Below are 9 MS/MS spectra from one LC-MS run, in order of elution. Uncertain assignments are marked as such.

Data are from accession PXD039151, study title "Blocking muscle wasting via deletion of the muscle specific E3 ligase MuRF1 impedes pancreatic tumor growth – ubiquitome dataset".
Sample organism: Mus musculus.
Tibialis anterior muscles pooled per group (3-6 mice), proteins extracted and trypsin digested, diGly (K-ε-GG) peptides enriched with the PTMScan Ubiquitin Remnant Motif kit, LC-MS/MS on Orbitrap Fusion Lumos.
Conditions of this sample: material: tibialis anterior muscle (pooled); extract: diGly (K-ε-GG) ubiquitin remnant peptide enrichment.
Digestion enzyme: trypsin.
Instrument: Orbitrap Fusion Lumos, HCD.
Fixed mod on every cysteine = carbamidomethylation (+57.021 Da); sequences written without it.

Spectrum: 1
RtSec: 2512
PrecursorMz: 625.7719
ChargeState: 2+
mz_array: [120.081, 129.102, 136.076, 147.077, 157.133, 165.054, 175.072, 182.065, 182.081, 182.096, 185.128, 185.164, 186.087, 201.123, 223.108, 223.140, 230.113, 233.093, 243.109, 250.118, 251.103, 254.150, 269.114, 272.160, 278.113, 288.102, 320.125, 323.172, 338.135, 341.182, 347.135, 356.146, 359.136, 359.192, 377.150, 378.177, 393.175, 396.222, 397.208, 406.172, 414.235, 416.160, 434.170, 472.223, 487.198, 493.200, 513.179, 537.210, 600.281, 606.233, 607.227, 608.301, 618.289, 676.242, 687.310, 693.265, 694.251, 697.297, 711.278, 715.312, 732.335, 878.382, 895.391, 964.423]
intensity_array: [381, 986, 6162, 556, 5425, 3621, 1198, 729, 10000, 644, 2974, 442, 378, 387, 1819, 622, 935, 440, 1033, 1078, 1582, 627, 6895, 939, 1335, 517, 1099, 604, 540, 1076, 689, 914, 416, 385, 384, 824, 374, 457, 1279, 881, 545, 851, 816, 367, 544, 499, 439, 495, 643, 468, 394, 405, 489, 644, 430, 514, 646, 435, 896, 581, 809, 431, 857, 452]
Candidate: ALSSMGANYSSY (confidence 99%)
Chemical formula: C53H79N13O20S | Error: +0.6 ppm
Peaks accounted for: Y immonium 136.076, int. SS-CO 147.077, a2 157.133, int. SS 175.072, y1 182.081, b2 185.128, int. AN 186.087, int. LS 201.123, int. GAN 243.109, int. NY-CO 250.118, y2-H2O 251.103, b3-H2O 254.150, y2 269.114, b3 272.160, int. NY 278.113, y3-H2O 338.135, b4-H2O 341.182, int. SMGA 347.135, y3 356.146, b4 359.192, int. GANY 406.172, b5-H2O 472.223, b7-H2O 600.281, b7 618.289, b8-NH3 715.312, b8 732.335, b9-NH3 878.382, b9 895.391, b10-H2O 964.423

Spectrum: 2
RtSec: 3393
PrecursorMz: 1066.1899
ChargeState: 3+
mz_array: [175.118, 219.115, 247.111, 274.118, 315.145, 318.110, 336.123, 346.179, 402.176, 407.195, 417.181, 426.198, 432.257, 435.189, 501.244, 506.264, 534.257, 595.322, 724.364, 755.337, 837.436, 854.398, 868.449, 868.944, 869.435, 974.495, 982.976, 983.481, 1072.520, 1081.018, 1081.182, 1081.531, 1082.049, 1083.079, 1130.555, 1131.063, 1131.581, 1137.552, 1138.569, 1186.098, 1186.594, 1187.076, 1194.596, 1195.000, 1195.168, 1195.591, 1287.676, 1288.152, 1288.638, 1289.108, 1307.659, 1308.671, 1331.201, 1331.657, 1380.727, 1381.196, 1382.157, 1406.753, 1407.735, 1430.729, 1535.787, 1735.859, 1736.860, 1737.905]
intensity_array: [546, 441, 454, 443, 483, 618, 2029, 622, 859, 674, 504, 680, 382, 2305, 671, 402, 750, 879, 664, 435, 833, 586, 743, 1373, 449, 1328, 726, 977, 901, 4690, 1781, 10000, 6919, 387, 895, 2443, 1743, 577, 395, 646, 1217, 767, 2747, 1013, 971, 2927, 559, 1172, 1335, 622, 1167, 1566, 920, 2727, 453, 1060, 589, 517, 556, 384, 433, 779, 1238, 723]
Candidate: STM[+15.9949]VVSWQVPVNDGGSQ[+0.9840]VIGYHLEYKER selected as M+1 (confidence 75%) / STM[+15.9949]VVSWQVPVN[+0.9840]DGGSQVIGYHLEYKER selected as M+1 (confidence 10%)
Peaks accounted for, assuming the first: y1 175.118, int. M[+15.9949]V-CO 219.115, int. M[+15.9949]V 247.111, int. SW 274.118, int. WQ 315.145, b3-H2O 318.110, b3 336.123, int. M[+15.9949]VV 346.179, int. SWQ 402.176, a4 407.195, b4-H2O 417.181, int. PVND 426.198, y3 432.257, b4 435.189, int. VSWQ 501.244, a5 506.264, b5 534.257, y4 595.322, y5 724.364, y6 837.436, y15^2+ 868.944, y7 974.495, y17^2+ 983.481, y19-H2O^2+ 1072.520, y19^2+ 1081.531, y20^2+ 1131.063, y8 1137.552, y21-H2O^2+ 1186.098, y21-NH3^2+ 1186.594, y9 1194.596, y9 13C 1195.591, y22^2+ 1288.152, y10 1307.659, y10 13C 1308.671, y23^2+ 1331.657, y24^2+ 1381.196, y11 1406.753, y25^2+ 1430.729, y12 1535.787, y15 1736.860

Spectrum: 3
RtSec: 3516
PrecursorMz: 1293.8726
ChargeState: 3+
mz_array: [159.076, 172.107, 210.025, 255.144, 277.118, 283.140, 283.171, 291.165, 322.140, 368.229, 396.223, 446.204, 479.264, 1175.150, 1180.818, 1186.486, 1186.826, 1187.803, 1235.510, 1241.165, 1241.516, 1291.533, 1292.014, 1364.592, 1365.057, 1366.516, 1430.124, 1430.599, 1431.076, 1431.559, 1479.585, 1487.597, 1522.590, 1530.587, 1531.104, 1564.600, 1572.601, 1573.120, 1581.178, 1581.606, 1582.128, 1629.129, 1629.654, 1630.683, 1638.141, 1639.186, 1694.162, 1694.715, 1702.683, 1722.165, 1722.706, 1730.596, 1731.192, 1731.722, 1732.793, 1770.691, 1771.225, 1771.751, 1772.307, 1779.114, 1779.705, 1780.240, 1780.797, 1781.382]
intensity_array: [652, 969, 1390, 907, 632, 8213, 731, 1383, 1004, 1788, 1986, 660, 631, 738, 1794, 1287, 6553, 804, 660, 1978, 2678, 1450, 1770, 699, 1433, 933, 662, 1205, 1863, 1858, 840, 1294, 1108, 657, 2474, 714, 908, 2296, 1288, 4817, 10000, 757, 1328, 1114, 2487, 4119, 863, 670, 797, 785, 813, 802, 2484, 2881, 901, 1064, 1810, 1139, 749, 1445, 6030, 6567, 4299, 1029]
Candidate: SAYPGQITSNMFCAGYLEGGKDSCQGDSGGPVVCSGK + a calcium ion in place of two protons (+37.947 Da) (site open) (confidence 40%)
Peaks accounted for: b2 159.076, int. PGQ 283.140, y3 291.165, b3 322.140, int. PGQI 396.223, int. YPGQ 446.204, y34^3+ 1186.826, y25^2+ 1292.014, y27^2+ 1431.076, y28-NH3^2+ 1479.585, y29-H2O^2+ 1522.590, b29-NH3^2+ 1530.587, y30-H2O^2+ 1573.120, y30^2+ 1582.128, y31-H2O^2+ 1629.654, y32-NH3^2+ 1694.162, y32^2+ 1702.683, y33-NH3^2+ 1722.706, y33^2+ 1731.192, b16-NH3 1731.722, y34-NH3^2+ 1771.225, y34^2+ 1779.705

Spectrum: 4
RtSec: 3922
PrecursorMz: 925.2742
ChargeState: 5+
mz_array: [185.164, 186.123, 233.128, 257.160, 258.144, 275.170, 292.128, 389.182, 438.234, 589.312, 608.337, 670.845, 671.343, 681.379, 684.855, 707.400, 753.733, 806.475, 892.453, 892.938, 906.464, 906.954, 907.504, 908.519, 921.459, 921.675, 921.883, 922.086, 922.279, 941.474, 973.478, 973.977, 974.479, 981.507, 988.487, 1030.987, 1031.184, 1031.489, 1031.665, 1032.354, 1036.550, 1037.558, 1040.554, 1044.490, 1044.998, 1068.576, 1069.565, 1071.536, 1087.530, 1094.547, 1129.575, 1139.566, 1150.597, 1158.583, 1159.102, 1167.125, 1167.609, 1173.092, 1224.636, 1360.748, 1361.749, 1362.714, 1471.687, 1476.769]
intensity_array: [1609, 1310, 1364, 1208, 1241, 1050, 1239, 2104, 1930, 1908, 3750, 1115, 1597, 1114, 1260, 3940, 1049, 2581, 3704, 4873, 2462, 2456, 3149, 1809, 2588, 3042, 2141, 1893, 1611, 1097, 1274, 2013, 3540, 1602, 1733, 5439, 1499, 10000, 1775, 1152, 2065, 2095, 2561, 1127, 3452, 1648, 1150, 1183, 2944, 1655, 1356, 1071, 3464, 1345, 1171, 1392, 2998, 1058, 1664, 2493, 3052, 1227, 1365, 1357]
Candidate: QEAHFSLVHYAGTVDYNIMGWLEKNK[+114.0429]DPLNETVVGLYQK selected as M+1 (confidence 30%) / QEAHFSLVHYAGTVDYNIMGWLEK[+114.0429]NKDPLNETVVGLYQK selected as M+1 (confidence 20%)
Peaks accounted for, assuming the first: y2-H2O 257.160, y2-NH3 258.144, y2 275.170, int. YAG 292.128, y3 438.234, y5 608.337, y6 707.400, y7 806.475, parent-H2O^5+ 921.459, b9-H2O 1031.489, y9 1036.550, y9 13C 1037.558, y27^3+ 1094.547, y10 1150.597, y12 1360.748, y12 13C 1361.749

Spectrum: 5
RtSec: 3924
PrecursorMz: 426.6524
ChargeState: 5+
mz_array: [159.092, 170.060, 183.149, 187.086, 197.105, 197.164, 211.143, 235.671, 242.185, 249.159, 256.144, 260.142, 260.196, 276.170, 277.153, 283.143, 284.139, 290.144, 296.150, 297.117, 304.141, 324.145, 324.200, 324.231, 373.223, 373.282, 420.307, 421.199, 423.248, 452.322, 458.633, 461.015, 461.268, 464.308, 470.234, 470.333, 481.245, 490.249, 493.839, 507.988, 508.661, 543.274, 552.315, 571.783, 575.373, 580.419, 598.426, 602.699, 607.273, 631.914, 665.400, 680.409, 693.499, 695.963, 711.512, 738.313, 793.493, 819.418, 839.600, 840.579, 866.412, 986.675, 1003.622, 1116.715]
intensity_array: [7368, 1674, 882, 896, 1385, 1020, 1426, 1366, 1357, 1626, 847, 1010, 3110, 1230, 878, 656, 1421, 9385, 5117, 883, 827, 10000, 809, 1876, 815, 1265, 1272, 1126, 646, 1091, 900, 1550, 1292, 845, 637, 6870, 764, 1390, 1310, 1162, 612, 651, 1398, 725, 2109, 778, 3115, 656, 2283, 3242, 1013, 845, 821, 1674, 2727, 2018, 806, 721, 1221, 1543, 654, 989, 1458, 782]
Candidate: HWPWMKLYFKIKPLLK selected as M+1 (confidence 99%)
Chemical formula: C109H162N24O18S
Peaks accounted for: W immonium 159.092, int. PL-CO 183.149, int. PL 211.143, y4^2+ 235.671, y2-H2O 242.185, int. LY-CO 249.159, int. WP-CO 256.144, int. MK 260.142, y2 260.196, int. FK 276.170, int. LY 277.153, int. WP 284.139, a2 296.150, b4^2+ 304.141, b2 324.145, y3 373.282, y7^2+ 420.307, b3 421.199, y4-H2O 452.322, y11^3+ 464.308, y4 470.333, b7-H2O^2+ 481.245, b7^2+ 490.249, y8^2+ 493.839, y12^3+ 507.988, int. PWMK 543.274, int. KLYF 552.315, b8^2+ 571.783, y9^2+ 575.373, y5 598.426, b4 607.273, y10^2+ 631.914, y11^2+ 695.963, y6 711.512, b5 738.313, int. PWMKLY 819.418, y7 839.600, b6 866.412, y8 986.675

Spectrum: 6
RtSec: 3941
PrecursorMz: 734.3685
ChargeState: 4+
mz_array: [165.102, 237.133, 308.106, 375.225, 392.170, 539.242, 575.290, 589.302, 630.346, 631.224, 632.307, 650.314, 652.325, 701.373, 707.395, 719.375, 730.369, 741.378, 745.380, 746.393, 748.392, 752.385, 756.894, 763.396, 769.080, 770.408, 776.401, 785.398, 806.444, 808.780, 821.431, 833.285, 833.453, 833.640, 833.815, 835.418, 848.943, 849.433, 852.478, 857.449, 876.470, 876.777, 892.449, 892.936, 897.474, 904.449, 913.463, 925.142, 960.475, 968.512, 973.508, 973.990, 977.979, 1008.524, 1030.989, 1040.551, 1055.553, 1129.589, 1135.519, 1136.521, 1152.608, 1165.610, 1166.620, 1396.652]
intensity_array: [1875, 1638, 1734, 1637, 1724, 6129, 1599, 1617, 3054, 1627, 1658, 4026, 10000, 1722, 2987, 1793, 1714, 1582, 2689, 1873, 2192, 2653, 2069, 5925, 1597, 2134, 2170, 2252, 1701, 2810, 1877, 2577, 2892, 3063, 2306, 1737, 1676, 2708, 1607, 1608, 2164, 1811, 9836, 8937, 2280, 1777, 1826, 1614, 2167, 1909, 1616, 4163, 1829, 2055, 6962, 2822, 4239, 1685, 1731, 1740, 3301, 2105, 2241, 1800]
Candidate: FCADHPFLFFIHHVKTNGILFCGR selected as M+1 (confidence 90%)
Chemical formula: C138H197N37O31S2
Peaks accounted for: b2 308.106, y3 392.170, y4 539.242, b5 631.224, y5 652.325, y12^2+ 701.373, y6-NH3 748.392, y16^2+ 973.508, b9 1135.519, b9 13C 1136.521, y10 1165.610, y10 13C 1166.620

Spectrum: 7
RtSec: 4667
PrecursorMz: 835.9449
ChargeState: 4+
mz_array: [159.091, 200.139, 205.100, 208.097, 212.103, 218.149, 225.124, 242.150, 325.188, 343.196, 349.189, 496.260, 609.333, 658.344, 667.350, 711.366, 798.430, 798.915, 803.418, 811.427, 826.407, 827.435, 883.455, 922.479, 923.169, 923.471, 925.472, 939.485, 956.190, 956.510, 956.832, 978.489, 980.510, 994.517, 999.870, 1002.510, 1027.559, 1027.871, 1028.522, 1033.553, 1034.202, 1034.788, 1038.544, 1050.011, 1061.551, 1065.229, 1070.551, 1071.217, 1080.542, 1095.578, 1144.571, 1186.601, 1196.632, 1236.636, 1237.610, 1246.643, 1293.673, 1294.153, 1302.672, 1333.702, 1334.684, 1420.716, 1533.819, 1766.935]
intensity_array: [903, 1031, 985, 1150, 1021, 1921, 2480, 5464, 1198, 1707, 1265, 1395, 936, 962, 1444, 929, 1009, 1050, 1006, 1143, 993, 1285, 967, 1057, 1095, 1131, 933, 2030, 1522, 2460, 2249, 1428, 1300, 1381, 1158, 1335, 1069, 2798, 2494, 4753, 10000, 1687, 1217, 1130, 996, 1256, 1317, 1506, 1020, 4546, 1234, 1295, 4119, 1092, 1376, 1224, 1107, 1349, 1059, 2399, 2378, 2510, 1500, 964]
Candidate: LQTMTVQFNRPFLMVISHTGVQTTLFMAK selected as M+1 (confidence 95%)
Chemical formula: C151H243N39O40S3
Peaks accounted for: y2-H2O 200.139, y2 218.149, b2-NH3 225.124, b2 242.150, b3-H2O 325.188, b3 343.196, y3 349.189, y4 496.260, y5 609.333, y12-H2O^2+ 658.344, y12^2+ 667.350, y7 811.427, y24^3+ 922.479, y8 939.485, y25^3+ 956.190, y26^3+ 999.870, y27^3+ 1033.553, b28^3+ 1065.229, y10 1095.578, y11 1196.632, y12 1333.702, y13 1420.716, y14 1533.819

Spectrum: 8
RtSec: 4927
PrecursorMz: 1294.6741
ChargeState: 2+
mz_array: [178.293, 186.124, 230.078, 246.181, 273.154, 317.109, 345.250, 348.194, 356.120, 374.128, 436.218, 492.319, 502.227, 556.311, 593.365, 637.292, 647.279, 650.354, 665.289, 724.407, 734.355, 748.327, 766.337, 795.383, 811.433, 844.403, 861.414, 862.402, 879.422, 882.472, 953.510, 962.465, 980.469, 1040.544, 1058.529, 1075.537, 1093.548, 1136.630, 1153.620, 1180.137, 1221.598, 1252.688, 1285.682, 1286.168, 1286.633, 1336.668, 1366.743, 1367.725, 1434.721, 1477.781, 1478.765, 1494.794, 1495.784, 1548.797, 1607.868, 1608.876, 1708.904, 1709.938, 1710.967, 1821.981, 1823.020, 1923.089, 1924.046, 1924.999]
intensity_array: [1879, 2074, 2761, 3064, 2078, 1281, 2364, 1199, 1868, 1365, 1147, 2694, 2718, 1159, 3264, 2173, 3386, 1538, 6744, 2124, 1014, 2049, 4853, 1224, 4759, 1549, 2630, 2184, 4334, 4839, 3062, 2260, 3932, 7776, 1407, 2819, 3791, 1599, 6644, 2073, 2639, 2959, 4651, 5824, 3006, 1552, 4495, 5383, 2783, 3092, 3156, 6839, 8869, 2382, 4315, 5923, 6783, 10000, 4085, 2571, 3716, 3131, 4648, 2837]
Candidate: NDSGKYTLTIQN[+0.9840]VLSAASMTFVVK (confidence 70%) / NDSGKYTLTIQNVLSAASMTFVVK selected as M+1 (confidence 20%)
Peaks accounted for, assuming the first: int. GK 186.124, b2 230.078, y2 246.181, int. SGK 273.154, b3 317.109, y3 345.250, int. TFV 348.194, b4-H2O 356.120, b4 374.128, int. SGKY 436.218, y4 492.319, b5 502.227, y5 593.365, a6 637.292, b6-H2O 647.279, b6 665.289, y6 724.407, b7-H2O 748.327, b7 766.337, y7 811.433, b8-H2O 861.414, b8-NH3 862.402, b8 879.422, y8 882.472, y9 953.510, b9-H2O 962.465, b9 980.469, y10 1040.544, b10-H2O 1075.537, b10 1093.548, y21^2+ 1136.630, y11 1153.620, y22^2+ 1180.137, b11 1221.598, y12 1252.688, parent-H2O^2+ 1285.682, parent-NH3^2+ 1286.168, y13 1367.725, y14-H2O 1477.781, y14-NH3 1478.765, y14 1495.784, b14 1548.797, y15 1608.876, y16 1709.938, y17 1823.020, y18 1924.046

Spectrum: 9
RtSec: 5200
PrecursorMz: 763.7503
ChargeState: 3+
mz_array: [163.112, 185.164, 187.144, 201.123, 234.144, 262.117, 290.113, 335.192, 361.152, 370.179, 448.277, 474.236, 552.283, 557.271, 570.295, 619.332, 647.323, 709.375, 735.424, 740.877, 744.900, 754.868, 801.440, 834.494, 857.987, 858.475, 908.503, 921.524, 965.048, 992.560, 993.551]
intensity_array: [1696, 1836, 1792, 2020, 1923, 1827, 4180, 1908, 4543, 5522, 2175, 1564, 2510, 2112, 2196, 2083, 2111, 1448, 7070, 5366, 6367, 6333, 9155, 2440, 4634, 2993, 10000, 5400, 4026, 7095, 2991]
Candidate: [+27.9949]-GGFALTLLATAEAARPQGLFTR (confidence 35%)
Peaks accounted for: a3 262.117, b3 290.113, b4 361.152, b5 474.236, b6-H2O 557.271, y13^2+ 709.375, y14^2+ 744.900, b8 801.440, y16^2+ 857.987, y17^2+ 908.503, y18^2+ 965.048